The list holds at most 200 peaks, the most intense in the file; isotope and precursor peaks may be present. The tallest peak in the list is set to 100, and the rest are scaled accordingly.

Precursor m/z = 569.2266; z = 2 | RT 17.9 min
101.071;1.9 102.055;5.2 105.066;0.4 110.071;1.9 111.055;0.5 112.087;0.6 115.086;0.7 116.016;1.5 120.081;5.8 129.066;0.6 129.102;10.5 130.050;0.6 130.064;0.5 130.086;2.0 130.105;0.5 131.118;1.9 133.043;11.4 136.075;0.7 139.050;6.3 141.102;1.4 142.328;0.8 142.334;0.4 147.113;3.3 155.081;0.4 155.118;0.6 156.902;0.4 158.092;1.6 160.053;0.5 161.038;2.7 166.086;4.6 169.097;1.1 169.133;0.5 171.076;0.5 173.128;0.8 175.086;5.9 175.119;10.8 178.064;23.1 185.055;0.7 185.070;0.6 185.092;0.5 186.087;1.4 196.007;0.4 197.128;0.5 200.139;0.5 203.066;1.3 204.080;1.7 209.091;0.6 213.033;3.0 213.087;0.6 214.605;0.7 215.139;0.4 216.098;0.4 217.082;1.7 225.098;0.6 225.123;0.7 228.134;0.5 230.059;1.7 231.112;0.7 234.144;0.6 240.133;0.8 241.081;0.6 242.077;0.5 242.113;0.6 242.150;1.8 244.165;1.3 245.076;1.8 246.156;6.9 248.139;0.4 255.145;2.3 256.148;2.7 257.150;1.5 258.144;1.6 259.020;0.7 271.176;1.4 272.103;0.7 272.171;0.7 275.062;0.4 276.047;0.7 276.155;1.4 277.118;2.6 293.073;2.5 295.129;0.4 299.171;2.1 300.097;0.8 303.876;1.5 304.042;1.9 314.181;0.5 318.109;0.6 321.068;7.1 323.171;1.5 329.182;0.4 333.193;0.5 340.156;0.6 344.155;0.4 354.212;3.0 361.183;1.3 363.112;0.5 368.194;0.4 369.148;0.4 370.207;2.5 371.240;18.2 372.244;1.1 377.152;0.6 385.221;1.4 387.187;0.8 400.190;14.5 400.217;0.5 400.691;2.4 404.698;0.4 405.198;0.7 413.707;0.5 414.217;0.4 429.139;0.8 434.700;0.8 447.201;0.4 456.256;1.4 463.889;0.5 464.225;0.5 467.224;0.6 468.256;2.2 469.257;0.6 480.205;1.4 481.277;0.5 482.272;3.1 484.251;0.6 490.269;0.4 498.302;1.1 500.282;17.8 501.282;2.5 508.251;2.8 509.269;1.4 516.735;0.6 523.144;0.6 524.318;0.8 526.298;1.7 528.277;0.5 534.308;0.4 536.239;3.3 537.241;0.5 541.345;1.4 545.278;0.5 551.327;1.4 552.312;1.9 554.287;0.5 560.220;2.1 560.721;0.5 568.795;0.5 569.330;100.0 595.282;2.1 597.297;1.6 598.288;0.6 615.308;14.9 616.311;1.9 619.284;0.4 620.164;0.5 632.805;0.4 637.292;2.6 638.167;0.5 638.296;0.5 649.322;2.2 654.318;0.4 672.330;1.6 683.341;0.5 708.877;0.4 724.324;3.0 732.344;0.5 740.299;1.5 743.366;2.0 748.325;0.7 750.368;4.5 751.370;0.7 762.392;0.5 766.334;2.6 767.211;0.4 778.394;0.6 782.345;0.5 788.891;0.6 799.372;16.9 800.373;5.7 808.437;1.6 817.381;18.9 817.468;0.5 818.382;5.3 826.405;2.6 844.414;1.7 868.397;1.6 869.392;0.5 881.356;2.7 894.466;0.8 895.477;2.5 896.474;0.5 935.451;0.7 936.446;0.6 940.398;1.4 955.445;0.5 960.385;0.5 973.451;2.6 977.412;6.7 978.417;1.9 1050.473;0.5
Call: C(+57.02)C(+57.02)W(+15.99)DEPVR (90%)
Modified residues: carbamidomethylation on C1, carbamidomethylation on C2 and oxidation on W3
Formula: C46H68N14O16S2
Monoisotopic mass: 1136.4379 Da
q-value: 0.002
Assignments: 102.055 [immonium E], 112.087 [immonium R-NH3], 133.043 [a1+], 158.092 [y1-NH3+], 169.133 [internal PV-CO], 175.119 [y1+], 197.128 [internal PV], 217.082 [internal DE-CO], 245.076 [internal DE], 293.073 [a2+], 318.109 [internal W(+15.99)D], 321.068 [b2+], 354.212 [y3-NH3+], 363.112 [internal C(+57.02)W(+15.99)], 371.240 [y3+], 372.244 [y3+ 13C], 400.190 [y6-H2O++], 400.691 [y6-H2O++ 13C], 480.205 [y7-H2O++], 482.272 [y4-H2O+], 500.282 [y4+], 501.282 [y4+ 13C], 523.144 [b3+], 560.220 [prec-H2O++], 560.721 [prec-H2O++ 13C], 597.297 [y5-H2O+], 598.288 [y5-NH3+], 615.308 [y5+], 616.311 [y5+ 13C], 620.164 [b4-H2O+], 638.167 [b4+], 767.211 [b5+], 799.372 [y6-H2O+], 800.373 [y6-H2O+ 13C], 817.381 [y6+], 818.382 [y6+ 13C], 960.385 [y7-NH3+], 977.412 [y7+], 978.417 [y7+ 13C]

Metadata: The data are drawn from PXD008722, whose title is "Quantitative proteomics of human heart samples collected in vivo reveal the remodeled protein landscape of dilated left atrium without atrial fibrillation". Sample from Homo sapiens. The sample was digested using trypsin. The spectra come from Q Exactive, and fragmentation was by HCD.